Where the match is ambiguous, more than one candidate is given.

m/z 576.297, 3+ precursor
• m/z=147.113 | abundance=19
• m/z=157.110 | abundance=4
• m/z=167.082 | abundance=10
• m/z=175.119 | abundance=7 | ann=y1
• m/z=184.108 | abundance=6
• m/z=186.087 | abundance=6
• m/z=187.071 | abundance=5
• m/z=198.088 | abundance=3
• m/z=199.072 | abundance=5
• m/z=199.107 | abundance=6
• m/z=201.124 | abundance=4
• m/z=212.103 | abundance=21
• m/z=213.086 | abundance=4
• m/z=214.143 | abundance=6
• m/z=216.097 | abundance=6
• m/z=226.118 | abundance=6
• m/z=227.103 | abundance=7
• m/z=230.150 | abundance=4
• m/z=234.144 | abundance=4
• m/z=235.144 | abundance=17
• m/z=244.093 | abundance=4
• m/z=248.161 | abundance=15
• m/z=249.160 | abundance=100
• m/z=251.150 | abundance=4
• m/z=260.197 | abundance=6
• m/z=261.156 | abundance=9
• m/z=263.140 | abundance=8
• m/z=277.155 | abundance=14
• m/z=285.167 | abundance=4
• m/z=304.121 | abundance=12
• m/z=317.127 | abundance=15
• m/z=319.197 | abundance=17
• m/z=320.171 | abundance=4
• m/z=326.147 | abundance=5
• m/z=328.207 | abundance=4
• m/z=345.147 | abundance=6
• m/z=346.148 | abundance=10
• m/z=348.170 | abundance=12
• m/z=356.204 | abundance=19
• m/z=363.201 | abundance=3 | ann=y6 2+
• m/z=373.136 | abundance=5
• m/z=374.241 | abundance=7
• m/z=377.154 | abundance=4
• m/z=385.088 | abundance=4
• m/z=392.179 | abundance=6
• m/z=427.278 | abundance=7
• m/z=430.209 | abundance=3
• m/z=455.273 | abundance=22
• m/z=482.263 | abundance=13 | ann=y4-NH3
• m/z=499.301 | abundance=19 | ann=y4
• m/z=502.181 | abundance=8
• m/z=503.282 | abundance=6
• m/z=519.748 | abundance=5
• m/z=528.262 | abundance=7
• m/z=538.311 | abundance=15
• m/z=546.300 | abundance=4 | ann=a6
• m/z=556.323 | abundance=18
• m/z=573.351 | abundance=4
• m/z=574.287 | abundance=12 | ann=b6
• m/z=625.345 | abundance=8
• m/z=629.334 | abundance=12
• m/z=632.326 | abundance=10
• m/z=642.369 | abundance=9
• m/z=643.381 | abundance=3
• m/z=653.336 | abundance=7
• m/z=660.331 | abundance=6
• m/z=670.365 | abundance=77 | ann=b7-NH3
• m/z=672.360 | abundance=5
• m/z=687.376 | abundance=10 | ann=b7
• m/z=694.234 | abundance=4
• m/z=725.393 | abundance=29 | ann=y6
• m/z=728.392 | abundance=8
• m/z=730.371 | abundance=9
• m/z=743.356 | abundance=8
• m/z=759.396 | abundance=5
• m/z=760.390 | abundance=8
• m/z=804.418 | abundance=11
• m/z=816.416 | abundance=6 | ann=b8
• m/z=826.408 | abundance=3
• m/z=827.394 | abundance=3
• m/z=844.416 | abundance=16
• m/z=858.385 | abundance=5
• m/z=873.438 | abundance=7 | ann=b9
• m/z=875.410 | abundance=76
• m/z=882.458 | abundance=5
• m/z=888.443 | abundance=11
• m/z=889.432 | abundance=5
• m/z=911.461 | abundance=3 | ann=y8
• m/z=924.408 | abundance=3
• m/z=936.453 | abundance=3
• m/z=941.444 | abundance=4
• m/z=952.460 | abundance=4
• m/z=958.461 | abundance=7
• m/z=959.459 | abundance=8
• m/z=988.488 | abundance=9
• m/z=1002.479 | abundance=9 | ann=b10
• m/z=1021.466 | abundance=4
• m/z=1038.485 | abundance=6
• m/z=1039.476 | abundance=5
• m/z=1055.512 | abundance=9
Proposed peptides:
- RATSSALEGEPEPQVR: strong, 90%
Mods: none; Share of listed intensity explained: 19%; Cleavages seen: 7 of 15; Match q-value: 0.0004; Taxon: Bos taurus; Neutral mass: 1725.869 Da; Order not shown by the fragments: R1-A6, P11-E12, P13-V15
Likely co-fragmented peptide: YIDQEELNK (2+, m/z 576.28): y1 (147.113), y2 (261.156), b2 (277.155), y3 (374.241), b3 (392.179), y4 (503.282), y5 (632.326), y7 (875.410), y8 (988.488)

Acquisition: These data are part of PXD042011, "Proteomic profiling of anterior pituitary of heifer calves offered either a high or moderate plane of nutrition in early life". This sample is of Bos taurus origin. Recorded for this sample: material: anterior pituitary; time: 21 weeks of age. Digestion was done with trypsin. Acquired on Q Exactive HF with HCD.